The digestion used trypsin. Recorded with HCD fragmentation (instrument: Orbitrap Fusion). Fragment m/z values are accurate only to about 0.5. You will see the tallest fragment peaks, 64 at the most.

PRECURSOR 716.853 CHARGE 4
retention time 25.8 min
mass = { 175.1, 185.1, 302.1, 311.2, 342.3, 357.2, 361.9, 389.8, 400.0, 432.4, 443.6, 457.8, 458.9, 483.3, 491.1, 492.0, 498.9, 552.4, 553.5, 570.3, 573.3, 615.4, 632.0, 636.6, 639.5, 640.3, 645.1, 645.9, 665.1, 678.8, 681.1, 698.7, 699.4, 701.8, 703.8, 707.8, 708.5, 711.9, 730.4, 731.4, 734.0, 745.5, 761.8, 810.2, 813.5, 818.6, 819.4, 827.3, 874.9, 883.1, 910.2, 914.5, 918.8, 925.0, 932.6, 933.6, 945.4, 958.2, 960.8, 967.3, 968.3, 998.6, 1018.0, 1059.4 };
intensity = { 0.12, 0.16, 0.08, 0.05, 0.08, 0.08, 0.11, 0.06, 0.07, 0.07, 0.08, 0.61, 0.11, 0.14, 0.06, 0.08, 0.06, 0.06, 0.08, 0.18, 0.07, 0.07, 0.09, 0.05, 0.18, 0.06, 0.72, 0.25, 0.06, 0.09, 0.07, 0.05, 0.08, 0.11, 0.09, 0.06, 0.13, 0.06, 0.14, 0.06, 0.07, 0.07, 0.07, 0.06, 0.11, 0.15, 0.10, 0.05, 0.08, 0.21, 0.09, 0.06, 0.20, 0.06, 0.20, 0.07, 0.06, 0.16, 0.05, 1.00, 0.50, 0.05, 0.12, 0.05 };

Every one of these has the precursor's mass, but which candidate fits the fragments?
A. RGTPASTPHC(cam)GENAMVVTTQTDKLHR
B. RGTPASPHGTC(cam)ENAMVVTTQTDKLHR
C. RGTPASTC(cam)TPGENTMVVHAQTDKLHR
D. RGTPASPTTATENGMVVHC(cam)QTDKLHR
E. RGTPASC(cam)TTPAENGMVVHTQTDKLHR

Which one? E, RGTPASC(cam)TTPAENGMVVHTQTDKLHR.

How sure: secure, 99%
Assignments: y(1) (175.1) | b(9)-H2O²⁺ (457.8) | b(5) (483.3) | b(6)-H2O (552.4) | y(4) (553.5) | b(6) (570.3) | b(12)²⁺ (615.4) | y(17)³⁺ (645.1) | y(18)³⁺ (678.8) | b(7) (730.4) | b(7) M+1 (731.4) | b(8)-H2O (813.5) | y(14)²⁺ or y(22)³⁺ (818.6) | y(15)²⁺ (883.1) | b(9)-H2O (914.5) | y(16)²⁺ (918.8) | b(9) (932.6) | b(9) M+1 (933.6) | y(17)-H2O²⁺ (958.2) | y(17)²⁺ (967.3) | y(8) (998.6) | y(18)²⁺ (1018.0)